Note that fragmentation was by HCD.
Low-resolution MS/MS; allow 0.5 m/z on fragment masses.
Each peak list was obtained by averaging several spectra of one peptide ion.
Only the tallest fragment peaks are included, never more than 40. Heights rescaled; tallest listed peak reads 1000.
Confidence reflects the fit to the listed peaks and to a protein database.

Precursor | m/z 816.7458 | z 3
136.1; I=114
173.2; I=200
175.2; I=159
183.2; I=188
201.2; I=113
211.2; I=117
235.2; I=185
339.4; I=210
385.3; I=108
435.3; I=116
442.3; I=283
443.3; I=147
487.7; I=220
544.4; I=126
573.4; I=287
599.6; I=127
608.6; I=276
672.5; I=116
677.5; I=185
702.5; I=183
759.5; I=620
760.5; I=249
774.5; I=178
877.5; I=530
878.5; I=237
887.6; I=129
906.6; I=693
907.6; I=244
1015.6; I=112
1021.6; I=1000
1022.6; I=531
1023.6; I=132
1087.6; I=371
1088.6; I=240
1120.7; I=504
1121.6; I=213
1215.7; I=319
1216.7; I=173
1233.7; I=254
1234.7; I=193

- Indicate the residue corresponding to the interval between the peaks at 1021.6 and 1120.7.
  Gap: 99.1 | Match: valine (V) | Residue mass: 99.1

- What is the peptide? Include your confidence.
  * SLPHPSEEPIQLVDFGEMGPIR (prob. 99%)

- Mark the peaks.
  a2 173.2, y1 175.2, b2-H2O 183.2, b2 201.2, y3 385.3, b4 435.3, y4 442.3, b10^2+ 544.4, y5 573.4, b11-H2O^2+ 599.6, b11^2+ or y11-H2O^2+ 608.6, y12-H2O^2+ 672.5, y6 702.5, y7 759.5, y7 isotope 760.5, b8 877.5, b8 isotope 878.5, y8 906.6, y8 isotope 907.6, y9 1021.6, y9 isotope 1022.6, b10 1087.6, b10 isotope 1088.6, y10 1120.7, y10 isotope 1121.6, b11 1215.7, b11 isotope 1216.7, y11 1233.7, y11 isotope 1234.7

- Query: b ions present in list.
  b2, b4, b8, b10 and b11.

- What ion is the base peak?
  m/z 1021.6 = y9; the last 9 residues (DFGEMGPIR), charge 1+.